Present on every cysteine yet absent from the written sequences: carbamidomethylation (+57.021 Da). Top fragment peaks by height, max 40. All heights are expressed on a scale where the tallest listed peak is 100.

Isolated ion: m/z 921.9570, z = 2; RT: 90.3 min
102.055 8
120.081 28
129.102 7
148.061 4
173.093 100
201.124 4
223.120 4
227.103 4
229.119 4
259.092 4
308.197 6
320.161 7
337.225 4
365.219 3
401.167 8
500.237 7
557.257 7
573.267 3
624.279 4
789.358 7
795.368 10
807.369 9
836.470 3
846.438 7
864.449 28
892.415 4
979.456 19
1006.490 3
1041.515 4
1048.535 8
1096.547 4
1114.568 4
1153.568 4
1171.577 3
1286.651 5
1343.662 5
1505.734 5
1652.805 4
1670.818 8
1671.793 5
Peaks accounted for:
- imm. F, 120.081
- y2+, 173.093
- a2+, 201.124
- b2+, 229.119
- int. PPI, 308.197
- y3+, 320.161
- int. GPPI, 365.219
- b4+, 401.167
- b5+, 500.237
- b6+, 557.257
- int. PSPGFS, 573.267
- y8+, 795.368
- b9-H2O+, 846.438
- b9+, 864.449
- y10+, 979.456
- b11+, 1048.535
- y12-H2O+, 1171.577
- y13+, 1286.651
- y14+, 1343.662
- b16-H2O+, 1505.734
- b17-H2O+, 1652.805
- b17+, 1670.818
Call: DLGDVGPPIPSPGFSSFPG
Match confidence: strong
Modified residues: none
Elemental formula: C85H123N19O27
Precursor mass error: +8.6 ppm
Source protein: Olfactomedin-4 (OLFM4, Q6UX06)
Measured neutral mass: 1841.899 Da
Stretches of unproven order: D1-L2, G3-D4, P7-I9, P10-S11, P12-S16, P18-G19

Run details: Species of origin: Homo sapiens. Experimental condition: genotype: wild type. The samples were not digested with a protease. Instrument for these spectra: Orbitrap Exploris 480.